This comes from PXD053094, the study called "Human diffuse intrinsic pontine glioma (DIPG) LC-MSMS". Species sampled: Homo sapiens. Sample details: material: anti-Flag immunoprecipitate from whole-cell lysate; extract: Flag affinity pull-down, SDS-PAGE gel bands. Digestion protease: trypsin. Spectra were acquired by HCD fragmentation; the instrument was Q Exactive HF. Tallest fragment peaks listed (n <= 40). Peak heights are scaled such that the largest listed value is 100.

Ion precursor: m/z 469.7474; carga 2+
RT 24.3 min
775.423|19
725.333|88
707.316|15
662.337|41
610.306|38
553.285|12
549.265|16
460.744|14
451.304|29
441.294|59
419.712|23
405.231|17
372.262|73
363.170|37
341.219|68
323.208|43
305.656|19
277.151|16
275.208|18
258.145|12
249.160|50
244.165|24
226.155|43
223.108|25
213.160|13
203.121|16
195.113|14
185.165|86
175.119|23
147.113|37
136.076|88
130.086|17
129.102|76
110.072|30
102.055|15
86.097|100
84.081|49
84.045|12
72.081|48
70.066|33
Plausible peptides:
1. VIDGPHSGR via the M+1 peak 85%
2. YLEKEEK 10%
PTMs: none
Elemental formula: C39H64N14O13
Precursor neutral mass: 937.480 Da (M+1 peak)
Residues whose order the peaks leave open: P5-G8
Identified fragments (top candidate): 70.066 immonium P, 72.081 immonium V, 86.097 immonium L/I, 110.072 immonium H, 175.119 y1, 185.165 a2, 213.160 b2, 305.656 y6(2+), 363.170 y7(2+), 419.712 y8(2+), 553.285 y5, 610.306 y6, 707.316 y7-18, 725.333 y7